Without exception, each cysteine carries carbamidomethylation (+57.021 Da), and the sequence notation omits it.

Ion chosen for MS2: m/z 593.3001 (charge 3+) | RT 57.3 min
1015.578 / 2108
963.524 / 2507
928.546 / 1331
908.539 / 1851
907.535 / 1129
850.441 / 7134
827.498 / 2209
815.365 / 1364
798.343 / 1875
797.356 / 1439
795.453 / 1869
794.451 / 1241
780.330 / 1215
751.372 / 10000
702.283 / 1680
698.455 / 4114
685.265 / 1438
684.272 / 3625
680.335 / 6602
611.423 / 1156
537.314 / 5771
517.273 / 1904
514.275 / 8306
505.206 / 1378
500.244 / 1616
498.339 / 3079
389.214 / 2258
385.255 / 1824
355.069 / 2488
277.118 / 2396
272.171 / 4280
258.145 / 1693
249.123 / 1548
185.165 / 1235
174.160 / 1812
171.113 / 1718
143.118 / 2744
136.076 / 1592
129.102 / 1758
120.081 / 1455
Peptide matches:
* EWTNNGLIVAYQNQK [very strong, 99%]
PTMs: none | Elemental formula: C79H120N22O25 | Precursor error: -0.6 ppm | Matched intensity: 48% | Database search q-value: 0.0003 | Neutral mass: 1776.878 Da | Order not fixed by the main ion series: E1-G6, N13-K15
Fragment matches:
* 129.10 = y_1-H2O+
* 136.08 = Imm-Y
* 143.12 = int. GL-CO
* 171.11 = int. GL
* 258.15 = y_2-NH3+
* 389.21 = y_3+
* 500.24 = y_4-NH3+
* 517.27 = y_4+
* 680.34 = y_5+
* 684.27 = b_6-H2O+
* 702.28 = b_6+
* 751.37 = y_6+
* 797.36 = b_7-H2O+
* 798.34 = b_7-NH3+
* 815.37 = b_7+
* 850.44 = y_7+
* 963.52 = y_8+

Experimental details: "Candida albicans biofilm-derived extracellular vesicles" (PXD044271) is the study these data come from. Source organism: Candida albicans. Sample details: strain: SC5314; material: biofilm-derived extracellular vesicles; medium: RPMI 1640 with HEPES; time: 48 h biofilm growth. The peptides result from digestion with trypsin. Measurements were performed with Q Exactive HF as the instrument.